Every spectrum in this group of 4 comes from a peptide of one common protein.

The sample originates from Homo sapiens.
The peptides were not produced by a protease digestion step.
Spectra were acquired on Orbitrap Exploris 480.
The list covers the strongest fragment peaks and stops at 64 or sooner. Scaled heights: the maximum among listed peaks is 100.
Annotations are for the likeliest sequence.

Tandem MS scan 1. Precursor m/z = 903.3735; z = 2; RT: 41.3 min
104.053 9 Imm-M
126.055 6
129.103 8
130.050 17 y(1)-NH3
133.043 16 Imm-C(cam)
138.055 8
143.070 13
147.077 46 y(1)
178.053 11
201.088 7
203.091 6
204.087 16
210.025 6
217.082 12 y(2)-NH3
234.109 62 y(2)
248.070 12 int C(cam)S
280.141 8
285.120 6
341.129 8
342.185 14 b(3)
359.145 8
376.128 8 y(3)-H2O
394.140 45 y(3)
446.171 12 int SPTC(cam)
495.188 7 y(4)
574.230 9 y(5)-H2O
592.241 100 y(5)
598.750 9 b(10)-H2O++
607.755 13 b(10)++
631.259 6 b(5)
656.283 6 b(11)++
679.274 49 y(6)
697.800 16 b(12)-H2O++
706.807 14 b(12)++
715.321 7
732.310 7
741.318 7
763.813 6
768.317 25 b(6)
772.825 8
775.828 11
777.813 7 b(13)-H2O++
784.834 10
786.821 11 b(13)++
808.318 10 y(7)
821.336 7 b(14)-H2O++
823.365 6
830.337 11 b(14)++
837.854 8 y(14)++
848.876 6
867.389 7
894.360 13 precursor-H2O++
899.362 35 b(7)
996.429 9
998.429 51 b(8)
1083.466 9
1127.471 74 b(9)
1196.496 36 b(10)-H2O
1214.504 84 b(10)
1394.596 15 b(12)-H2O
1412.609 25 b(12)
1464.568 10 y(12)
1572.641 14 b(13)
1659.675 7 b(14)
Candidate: MPIC(cam)EHMVESPTC(cam)SQ, 0.99

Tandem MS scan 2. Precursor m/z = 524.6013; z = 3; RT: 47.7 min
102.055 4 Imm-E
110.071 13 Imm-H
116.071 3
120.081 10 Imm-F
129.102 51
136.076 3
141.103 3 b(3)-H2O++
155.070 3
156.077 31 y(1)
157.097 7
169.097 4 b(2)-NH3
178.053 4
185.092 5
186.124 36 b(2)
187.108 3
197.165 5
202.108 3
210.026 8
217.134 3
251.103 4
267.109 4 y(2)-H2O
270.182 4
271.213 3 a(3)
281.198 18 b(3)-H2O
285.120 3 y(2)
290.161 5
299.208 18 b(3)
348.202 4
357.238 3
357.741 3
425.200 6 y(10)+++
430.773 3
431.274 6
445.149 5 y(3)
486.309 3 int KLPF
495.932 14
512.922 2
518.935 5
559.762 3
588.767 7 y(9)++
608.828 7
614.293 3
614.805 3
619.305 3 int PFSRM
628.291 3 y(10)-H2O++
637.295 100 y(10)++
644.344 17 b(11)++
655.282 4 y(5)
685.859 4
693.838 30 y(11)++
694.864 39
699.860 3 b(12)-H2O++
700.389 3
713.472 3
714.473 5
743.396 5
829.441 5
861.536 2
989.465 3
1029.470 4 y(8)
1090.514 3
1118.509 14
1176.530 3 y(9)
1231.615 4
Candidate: GKLPFSRMPIC(cam)EH, 0.99

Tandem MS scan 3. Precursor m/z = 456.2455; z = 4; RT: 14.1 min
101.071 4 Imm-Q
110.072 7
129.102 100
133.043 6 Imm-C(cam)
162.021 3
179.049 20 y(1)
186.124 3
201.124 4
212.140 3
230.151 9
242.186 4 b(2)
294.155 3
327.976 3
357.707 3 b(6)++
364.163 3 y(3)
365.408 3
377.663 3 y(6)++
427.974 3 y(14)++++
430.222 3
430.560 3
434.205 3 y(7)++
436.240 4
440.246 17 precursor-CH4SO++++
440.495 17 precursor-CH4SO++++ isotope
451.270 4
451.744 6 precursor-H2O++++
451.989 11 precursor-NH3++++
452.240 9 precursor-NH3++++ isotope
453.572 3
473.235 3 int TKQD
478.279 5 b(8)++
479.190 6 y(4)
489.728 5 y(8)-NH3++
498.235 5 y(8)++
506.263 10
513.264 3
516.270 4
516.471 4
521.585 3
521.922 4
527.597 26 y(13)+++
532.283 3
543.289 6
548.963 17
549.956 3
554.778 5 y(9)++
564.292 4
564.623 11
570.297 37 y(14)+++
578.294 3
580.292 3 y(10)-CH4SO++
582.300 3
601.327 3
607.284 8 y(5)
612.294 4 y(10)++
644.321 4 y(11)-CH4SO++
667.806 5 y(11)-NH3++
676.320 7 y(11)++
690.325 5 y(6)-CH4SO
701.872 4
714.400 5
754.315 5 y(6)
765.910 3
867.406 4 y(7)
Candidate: IKTKQDIQIM(ox)KDGKC(cam), 0.99

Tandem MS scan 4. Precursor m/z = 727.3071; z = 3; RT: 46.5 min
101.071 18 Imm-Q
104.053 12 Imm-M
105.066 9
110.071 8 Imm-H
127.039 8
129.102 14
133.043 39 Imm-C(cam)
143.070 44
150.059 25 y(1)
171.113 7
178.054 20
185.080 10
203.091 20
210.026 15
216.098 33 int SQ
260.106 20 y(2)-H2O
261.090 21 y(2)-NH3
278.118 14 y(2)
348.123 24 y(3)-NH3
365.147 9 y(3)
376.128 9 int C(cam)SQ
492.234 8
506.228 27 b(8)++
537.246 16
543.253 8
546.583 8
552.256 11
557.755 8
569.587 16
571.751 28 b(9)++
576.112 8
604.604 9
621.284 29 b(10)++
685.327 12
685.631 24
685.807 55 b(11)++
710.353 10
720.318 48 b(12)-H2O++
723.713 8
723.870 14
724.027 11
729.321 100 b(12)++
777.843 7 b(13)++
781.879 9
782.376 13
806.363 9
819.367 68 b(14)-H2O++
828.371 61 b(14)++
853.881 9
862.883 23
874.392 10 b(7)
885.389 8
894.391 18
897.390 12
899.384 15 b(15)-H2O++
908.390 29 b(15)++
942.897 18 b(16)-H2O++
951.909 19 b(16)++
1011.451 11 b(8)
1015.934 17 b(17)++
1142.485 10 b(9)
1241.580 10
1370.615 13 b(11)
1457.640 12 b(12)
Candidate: SRMPIC(cam)EHMVESPTC(cam)SQM, 0.99

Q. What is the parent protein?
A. Serine protease inhibitor Kazal-type 4 (SPINK4, O60575).

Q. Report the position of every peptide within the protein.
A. GKLPFSRMPICEH (27-39), SRMPICEHMVESPTCSQM (32-49), MPICEHMVESPTCSQ (34-48), IKTKQDIQIMKDGKC (72-86).

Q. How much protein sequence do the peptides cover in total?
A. 44% of the sequence (38 out of 86 residues).